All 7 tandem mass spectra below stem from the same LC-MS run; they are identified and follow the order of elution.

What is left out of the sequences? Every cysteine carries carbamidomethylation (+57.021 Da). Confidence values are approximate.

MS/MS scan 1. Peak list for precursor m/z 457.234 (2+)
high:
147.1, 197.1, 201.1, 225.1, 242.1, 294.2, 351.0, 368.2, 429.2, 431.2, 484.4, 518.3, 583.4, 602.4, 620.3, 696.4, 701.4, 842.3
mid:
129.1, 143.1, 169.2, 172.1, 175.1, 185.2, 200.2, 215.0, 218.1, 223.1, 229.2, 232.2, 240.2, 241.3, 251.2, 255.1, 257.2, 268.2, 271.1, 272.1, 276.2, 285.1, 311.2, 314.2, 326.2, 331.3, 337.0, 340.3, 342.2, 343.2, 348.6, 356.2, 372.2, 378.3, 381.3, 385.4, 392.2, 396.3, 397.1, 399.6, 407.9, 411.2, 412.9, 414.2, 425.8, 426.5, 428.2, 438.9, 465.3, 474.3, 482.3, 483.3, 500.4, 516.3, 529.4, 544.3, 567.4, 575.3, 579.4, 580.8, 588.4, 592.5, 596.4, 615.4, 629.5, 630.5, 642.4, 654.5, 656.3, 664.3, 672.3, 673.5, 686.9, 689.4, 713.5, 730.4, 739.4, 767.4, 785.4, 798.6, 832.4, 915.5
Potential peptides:
1. (pyro)-QIGNSHFK (98%)
Matched peaks: 129.1 = y1-18 | 147.1 = y1 | 197.1 = a2 | 225.1 = b2 | 276.2 = y2-18 | 294.2 = y2 | 396.3 = b4 | 431.2 = y3 | 483.3 = b5 | 518.3 = y4 | 620.3 = b6 | 689.4 = y6 | 767.4 = b7 | 785.4 = y7-17

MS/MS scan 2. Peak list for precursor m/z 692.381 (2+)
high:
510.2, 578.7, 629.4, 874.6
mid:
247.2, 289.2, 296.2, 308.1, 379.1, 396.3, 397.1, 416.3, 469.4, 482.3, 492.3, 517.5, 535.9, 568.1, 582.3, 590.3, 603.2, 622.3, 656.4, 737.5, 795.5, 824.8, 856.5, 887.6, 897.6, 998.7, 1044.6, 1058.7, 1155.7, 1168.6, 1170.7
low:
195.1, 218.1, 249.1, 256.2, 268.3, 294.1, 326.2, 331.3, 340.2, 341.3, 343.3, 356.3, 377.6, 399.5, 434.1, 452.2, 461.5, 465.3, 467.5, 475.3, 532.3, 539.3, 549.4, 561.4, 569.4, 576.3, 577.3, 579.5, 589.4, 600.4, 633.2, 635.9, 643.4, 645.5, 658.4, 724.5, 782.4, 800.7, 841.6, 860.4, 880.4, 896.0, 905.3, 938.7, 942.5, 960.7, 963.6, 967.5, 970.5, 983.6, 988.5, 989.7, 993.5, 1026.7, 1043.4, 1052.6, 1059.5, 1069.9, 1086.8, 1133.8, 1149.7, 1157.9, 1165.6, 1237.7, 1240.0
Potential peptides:
1. EVPALGEVQTAAAK (99%)
Matched peaks: 218.1 = y2 | 289.2 = y3 | 308.1 = b3-18 | 326.2 = b3 | 343.3 = y4-17 | 397.1 = b4 | 482.3 = a5 | 492.3 = b5-18 | 510.2 = b5 | 539.3 = a6 | 549.4 = b6-18 | 578.7 = y12^2 | 589.4 = y6 | 795.5 = b8 | 856.5 = y9-18 | 874.6 = y9 | 1058.7 = y11 | 1149.7 = b12-17 | 1155.7 = y12

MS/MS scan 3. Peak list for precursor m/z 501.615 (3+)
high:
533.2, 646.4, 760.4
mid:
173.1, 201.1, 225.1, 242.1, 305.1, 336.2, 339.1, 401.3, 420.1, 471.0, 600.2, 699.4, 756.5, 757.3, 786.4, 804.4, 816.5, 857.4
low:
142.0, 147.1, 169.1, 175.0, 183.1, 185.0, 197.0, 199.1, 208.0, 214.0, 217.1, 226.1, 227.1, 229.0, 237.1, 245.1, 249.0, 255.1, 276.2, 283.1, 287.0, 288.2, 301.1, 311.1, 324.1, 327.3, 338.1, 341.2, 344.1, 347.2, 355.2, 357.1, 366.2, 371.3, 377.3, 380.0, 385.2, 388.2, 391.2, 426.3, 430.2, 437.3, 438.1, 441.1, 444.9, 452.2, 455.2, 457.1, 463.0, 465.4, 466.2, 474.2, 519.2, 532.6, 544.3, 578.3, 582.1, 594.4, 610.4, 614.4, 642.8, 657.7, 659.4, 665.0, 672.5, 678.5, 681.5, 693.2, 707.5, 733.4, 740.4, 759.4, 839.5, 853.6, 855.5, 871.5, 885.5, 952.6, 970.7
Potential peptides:
1. VTVHYVGTLLDGTK (99%)
Matched peaks: 147.1 = y1 | 173.1 = a2 | 183.1 = b2-18 | 201.1 = b2 | 305.1 = y3 | 420.1 = y4 | 437.3 = b4 | 533.2 = y5 | 600.2 = b5 | 646.4 = y6 | 699.4 = b6 | 756.5 = b7 | 786.4 = y8-18 | 804.4 = y8 | 857.4 = b8

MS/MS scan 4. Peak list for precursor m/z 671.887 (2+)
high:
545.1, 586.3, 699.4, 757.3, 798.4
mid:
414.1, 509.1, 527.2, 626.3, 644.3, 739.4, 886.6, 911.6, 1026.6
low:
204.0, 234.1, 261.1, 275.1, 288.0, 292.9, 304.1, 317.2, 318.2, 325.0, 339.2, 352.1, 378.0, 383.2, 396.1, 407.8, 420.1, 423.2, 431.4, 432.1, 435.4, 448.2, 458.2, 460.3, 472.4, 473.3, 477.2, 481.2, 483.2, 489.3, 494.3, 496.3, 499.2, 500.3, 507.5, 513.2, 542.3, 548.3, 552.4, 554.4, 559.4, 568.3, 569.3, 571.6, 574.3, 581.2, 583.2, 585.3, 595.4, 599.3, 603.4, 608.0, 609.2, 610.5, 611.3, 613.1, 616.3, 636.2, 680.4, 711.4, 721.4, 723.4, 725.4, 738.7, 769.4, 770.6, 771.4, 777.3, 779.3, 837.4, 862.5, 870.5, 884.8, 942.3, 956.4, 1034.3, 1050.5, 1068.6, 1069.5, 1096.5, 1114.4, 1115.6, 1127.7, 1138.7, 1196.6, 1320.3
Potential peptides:
1. GSATDIVLPTLAGK (99%)
Matched peaks: 204.0 = y2 | 275.1 = y3 | 317.2 = b4 | 414.1 = b5-18 | 432.1 = b5 | 489.3 = y5 | 527.2 = b6-18 | 545.1 = b6 | 568.3 = y6-18 | 569.3 = y6-17 | 586.3 = y6 | 616.3 = a7 | 626.3 = b7-18 | 644.3 = b7 | 699.4 = y7 | 739.4 = b8-18 | 757.3 = b8 | 798.4 = y8 | 911.6 = y9 | 1026.6 = y10 | 1050.5 = b11-18 | 1068.6 = b11 | 1196.6 = b13

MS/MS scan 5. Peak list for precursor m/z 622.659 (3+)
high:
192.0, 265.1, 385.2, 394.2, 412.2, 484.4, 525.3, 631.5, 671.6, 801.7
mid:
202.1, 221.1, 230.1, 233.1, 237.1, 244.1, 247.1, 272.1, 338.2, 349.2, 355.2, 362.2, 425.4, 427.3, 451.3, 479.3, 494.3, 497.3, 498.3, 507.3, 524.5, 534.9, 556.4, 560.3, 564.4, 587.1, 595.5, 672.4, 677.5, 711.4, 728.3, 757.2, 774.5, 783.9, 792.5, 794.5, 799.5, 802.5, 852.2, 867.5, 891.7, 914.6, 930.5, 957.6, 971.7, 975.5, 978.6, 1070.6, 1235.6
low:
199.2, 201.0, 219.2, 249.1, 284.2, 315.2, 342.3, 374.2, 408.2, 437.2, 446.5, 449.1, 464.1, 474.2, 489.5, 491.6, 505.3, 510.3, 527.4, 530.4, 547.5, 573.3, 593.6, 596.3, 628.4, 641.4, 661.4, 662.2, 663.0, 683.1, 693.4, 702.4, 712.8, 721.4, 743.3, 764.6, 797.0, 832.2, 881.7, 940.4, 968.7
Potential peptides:
1. YTFLPEHSPYFVIPR (99%)
Matched peaks: 237.1 = a2 | 247.1 = b2-18 | 265.1 = b2 | 272.1 = y2 | 385.2 = y3 | 394.2 = b3-18 | 412.2 = b3 | 479.3 = b8-18^2 | 484.4 = y4 | 497.3 = a4 | 507.3 = b4-18 | 525.3 = b4 | 534.9 = y13^3 | 631.5 = y5 | 671.6 = y11^2 | 792.5 = y13-18^2 | 794.5 = y6 | 801.7 = y13^2 | 852.2 = y14^2 | 975.5 = b8 | 978.6 = y8 | 1235.6 = b10

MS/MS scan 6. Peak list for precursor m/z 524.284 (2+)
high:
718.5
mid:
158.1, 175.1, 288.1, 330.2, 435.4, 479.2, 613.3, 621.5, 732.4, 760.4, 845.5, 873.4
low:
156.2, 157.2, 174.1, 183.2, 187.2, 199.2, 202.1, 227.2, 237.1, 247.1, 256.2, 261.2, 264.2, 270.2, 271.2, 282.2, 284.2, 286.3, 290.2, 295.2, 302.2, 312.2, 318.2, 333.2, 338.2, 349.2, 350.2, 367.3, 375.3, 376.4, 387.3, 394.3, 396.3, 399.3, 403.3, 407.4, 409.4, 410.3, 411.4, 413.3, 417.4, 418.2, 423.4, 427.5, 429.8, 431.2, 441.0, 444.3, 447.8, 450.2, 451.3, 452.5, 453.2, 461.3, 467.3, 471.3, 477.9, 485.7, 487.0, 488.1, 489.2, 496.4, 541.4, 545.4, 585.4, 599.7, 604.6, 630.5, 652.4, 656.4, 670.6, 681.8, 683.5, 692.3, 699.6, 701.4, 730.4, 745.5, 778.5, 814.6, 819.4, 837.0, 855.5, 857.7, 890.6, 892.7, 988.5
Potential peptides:
1. (ac)-MRPWFLR (99%)
Matched peaks: 158.1 = y1-17 | 174.1 = b1 | 175.1 = y1 | 270.2 = y2-18 | 271.2 = y2-17 | 288.1 = y2 | 302.2 = a2 | 312.2 = b2-18 | 330.2 = b2 | 399.3 = a3 | 418.2 = y3-17 | 435.4 = y3 | 613.3 = b4 | 621.5 = y4 | 701.4 = y5-17 | 718.5 = y5 | 732.4 = a5 | 760.4 = b5 | 845.5 = a6 | 855.5 = b6-18 | 873.4 = b6

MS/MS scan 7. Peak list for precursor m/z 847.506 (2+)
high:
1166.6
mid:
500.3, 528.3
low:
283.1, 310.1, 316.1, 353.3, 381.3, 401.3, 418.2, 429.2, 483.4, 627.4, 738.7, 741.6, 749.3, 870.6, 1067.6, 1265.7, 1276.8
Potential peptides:
1. AFPLVPAQEPLITLGK (90%)
Matched peaks: 316.1 = b3 | 418.2 = y4 | 429.2 = b4 | 500.3 = a5 | 528.3 = b5 | 741.6 = y7 | 1166.6 = y11 | 1265.7 = y12 | 1276.8 = b12

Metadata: Taxonomy: Leishmania donovani. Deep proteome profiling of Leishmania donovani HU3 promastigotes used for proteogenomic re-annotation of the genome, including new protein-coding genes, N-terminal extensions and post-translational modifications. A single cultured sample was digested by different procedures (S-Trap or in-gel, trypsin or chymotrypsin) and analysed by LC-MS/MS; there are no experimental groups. Experimental condition: strain: HU3; material: promastigote cells; time: mid-logarithmic growth phase; medium: RPMI with 10% fetal bovine serum and hemin. Cleaved with trypsin. The spectra were recorded on LTQ Orbitrap Velos. Low-resolution MS/MS; allow 0.5 m/z on fragment masses.